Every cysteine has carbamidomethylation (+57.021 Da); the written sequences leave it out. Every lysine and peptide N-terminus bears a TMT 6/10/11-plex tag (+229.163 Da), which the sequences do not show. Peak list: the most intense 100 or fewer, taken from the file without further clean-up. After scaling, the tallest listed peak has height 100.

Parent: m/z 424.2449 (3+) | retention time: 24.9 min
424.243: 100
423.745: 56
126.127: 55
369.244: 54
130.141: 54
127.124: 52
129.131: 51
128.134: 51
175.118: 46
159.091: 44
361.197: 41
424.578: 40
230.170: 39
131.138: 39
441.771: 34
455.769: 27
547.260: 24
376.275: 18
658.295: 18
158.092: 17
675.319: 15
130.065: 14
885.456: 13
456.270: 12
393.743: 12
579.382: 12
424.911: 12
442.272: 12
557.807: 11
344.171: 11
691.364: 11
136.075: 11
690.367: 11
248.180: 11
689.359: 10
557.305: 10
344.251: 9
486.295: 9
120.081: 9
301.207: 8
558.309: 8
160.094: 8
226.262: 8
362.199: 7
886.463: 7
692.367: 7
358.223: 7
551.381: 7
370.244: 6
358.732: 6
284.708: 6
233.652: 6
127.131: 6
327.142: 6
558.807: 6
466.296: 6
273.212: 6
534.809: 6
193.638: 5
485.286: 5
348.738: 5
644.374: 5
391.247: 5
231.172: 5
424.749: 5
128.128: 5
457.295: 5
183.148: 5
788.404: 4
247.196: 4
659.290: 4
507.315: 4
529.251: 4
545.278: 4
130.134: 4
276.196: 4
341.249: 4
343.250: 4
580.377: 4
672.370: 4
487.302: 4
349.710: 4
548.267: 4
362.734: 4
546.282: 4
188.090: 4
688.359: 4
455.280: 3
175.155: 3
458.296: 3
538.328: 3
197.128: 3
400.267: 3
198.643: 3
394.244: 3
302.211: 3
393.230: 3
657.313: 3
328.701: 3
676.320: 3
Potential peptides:
* RPLQGEWR: 0.99
Modifications: only the fixed ones; Elemental formula: C54[13C]4H92N17[15N]O14; Theoretical neutral mass: 1269.7145 Da; Matched intensity: 63%; Backbone bonds with an ion: 7 of 7; Protein match: RNA-binding protein 12B (RBM12B, Q8IXT5); Protein positions: 685-692; Protein's organism: Homo sapiens; Neutral mass: 1269.713 Da; Order taken from the database: none
Interpreted peaks: 424.243 prec+++; 126.127 tag reporter; 130.141 tag reporter; 127.124 tag reporter; 129.131 tag reporter; 128.134 tag reporter; 175.118 y1+; 159.091 imm(W); 361.197 y2+; 424.578 prec+++ isotope; 230.170 whole tag; 131.138 tag reporter; 455.769 b6++; 547.260 y4+; 658.295 y5-NH3+; 158.092 y1-NH3+; 675.319 y5+; 885.456 y7+; 456.270 b6++ isotope; 579.382 b3-NH3+; 424.911 prec+++ 2nd isotope; 344.171 y2-NH3+; 160.094 imm(W) isotope; 362.199 y2+ isotope; 886.463 y7+ isotope; 233.652 b2-NH3++; 127.131 tag reporter; 466.296 b2-NH3+; 193.638 b1++; 391.247 b5++; 231.172 whole tag isotope; 128.128 tag reporter; 788.404 y6+; 529.251 y4-H2O+; 130.134 tag reporter; 548.267 y4+ isotope; 362.734 b4++; 657.313 y5-H2O+; 676.320 y5+ isotope

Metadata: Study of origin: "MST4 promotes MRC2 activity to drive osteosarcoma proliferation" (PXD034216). The sample derives from Homo sapiens. The sample: strain: SaOS-2; material: osteosarcoma cells; tmt mix: MST4 overexpression and empty vector control, three replicates each. Protein digestion was performed with trypsin. Acquisition details: instrument Orbitrap Fusion, fragmentation HCD.